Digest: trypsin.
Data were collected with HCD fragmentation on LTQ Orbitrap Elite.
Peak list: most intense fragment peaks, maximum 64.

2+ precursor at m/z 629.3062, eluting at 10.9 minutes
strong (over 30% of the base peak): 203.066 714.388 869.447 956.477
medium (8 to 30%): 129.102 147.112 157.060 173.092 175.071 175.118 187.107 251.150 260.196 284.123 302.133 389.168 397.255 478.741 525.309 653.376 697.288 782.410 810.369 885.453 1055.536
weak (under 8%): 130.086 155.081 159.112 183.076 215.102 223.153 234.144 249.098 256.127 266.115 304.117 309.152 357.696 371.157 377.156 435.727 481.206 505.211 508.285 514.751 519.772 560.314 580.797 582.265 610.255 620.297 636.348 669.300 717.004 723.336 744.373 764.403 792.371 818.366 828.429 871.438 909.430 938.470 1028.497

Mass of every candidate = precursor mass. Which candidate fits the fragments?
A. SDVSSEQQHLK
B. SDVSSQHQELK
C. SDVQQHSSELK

Option A. Ion types: b and y; matched: 13 for A, 11 for B and 8 for C.

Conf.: 0.99
Explained peaks: [(129.102, "y1-H2O"), (130.086, "y1-NH3"), (147.112, "y1"), (159.112, "int(VS-CO)"), (175.071, "a2"), (187.107, "int(VS)"), (203.066, "b2"), (215.102, "int(DV)"), (223.153, "int(HL-CO)"), (251.150, "int(HL)"), (260.196, "y2"), (284.123, "b3-H2O"), (302.133, "b3"), (371.157, "b4-H2O"), (389.168, "b4"), (397.255, "y3"), (478.741, "y8++"), (508.285, "y4-NH3"), (525.309, "y4"), (620.297, "p-H2O++"), (636.348, "y5-NH3"), (653.376, "y5"), (764.403, "y6-H2O"), (782.410, "y6"), (869.447, "y7"), (938.470, "y8-H2O"), (956.477, "y8"), (1055.536, "y9")]